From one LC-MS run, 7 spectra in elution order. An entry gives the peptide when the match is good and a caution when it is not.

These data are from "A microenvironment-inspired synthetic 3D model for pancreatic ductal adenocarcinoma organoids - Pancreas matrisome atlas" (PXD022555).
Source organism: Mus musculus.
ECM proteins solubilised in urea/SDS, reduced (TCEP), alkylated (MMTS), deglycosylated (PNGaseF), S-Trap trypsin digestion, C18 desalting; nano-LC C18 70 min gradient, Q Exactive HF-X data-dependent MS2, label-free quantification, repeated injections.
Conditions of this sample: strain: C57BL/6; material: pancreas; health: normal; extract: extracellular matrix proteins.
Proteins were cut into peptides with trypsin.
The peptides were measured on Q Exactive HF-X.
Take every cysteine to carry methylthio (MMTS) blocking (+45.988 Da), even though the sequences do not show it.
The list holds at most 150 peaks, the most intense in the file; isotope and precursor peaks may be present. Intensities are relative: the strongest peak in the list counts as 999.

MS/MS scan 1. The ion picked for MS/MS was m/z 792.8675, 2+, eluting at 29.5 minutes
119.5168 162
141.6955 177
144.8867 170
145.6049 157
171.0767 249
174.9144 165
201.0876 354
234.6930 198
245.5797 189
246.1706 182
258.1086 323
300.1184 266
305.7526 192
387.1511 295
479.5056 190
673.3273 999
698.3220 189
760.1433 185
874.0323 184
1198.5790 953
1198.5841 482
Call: AEGEPGASHSGSKQDK 0.60
What each peak is: 1198.5790 y12, 201.0876 b2, 258.1086 b3, 387.1511 b4

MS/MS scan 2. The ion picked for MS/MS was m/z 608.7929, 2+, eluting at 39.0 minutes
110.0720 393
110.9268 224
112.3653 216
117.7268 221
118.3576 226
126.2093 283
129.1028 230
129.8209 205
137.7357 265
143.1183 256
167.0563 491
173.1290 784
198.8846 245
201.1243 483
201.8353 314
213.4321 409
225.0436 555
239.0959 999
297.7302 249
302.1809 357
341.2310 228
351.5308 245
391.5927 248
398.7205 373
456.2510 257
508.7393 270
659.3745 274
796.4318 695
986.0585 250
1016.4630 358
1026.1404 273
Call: TVCAHEELLR 0.90
Matched intensity: 33% | Order not fixed by the main ion series: T1-V2, C3-A4, E6-R10
What each peak is: 659.3745 y5, 796.4318 y6, 398.7205 y6++, 1016.4630 y8, 508.7393 y8++, 201.1243 b2, 173.1290 a2, 110.0720 immonium H

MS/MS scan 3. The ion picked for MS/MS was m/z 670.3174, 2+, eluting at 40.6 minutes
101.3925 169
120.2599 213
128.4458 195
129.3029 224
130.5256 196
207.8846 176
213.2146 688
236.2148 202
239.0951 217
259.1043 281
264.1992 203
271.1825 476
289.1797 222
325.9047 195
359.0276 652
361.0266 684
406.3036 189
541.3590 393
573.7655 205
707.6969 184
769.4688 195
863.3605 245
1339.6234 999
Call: SGNCYLDIRPR 0.90
Matched intensity: 25% | Order not fixed by the main ion series: S1-N3, C4-Y5, L6-D7, I8-R11
What each peak is: 541.3590 y4, 769.4688 y6, 259.1043 b3, 1339.6234 prec

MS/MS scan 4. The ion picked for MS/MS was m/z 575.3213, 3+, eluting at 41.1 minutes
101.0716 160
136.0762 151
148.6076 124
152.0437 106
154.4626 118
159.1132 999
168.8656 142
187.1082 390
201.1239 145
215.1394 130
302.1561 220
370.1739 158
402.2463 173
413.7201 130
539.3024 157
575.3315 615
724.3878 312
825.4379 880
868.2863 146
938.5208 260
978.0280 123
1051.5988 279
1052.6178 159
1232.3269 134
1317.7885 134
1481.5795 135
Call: SVTGQTVLITGAGHGIGR 0.90
Matched intensity: 60% | Order not fixed by the main ion series: S1-V2, T3-V7, G11-G13, G15-R18
What each peak is: 402.2463 y4, 539.3024 y5, 724.3878 y8, 825.4379 y9, 938.5208 y10, 1051.5988 y11, 187.1082 b2, 159.1132 a2, 201.1239 internal VT, 215.1394 internal IT, 101.0716 immonium Q

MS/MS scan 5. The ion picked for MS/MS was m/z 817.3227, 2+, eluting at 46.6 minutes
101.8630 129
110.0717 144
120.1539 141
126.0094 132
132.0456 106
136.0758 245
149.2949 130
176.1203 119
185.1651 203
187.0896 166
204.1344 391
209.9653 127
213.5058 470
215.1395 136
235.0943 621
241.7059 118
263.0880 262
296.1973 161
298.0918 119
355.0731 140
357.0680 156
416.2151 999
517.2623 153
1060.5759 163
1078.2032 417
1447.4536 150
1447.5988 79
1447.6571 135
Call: CLCNEGYELTPDGK 0.90
Matched intensity: 44% | Order not fixed by the main ion series: C1-L2, C3-L9, P11-D12, G13-K14
What each peak is: 204.1344 y2, 416.2151 y4, 517.2623 y5, 263.0880 b2, 235.0943 a2, 215.1395 internal LT, 136.0758 immonium Y

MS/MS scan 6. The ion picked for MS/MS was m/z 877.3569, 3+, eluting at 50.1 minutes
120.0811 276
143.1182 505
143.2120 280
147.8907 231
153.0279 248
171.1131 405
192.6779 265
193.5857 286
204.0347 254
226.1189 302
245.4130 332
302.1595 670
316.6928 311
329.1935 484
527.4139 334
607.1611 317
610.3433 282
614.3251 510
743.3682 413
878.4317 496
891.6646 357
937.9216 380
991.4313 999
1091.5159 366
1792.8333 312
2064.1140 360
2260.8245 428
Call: GIETPQCDQSTGQCVCVEGVEGPR 0.60
What each peak is: 329.1935 y3, 614.3251 y6, 743.3682 y7, 991.4313 y9, 171.1131 b2, 143.1182 a2

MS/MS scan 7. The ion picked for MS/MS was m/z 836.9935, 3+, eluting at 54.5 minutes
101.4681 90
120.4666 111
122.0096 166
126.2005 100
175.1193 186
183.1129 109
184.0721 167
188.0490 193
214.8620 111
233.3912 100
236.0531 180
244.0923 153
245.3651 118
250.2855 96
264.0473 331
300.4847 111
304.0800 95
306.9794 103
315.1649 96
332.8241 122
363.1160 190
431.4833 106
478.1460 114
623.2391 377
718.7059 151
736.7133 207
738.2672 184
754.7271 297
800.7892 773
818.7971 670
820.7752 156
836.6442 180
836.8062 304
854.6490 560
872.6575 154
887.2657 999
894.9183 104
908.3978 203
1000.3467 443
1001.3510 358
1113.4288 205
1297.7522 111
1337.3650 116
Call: NCVDINECVLNSLLCDNGQCR 0.90
Matched intensity: 38% | Order not fixed by the main ion series: N1-C2, I5-S12, N17-C20
What each peak is: 175.1193 y1, 623.2391 y5, 738.2672 y6, 887.2657 y7, 1000.3467 y8, 1113.4288 y9, 264.0473 b2, 363.1160 b3, 478.1460 b4, 236.0531 a2, 315.1649 internal LNS, 1001.3510 y8 isotope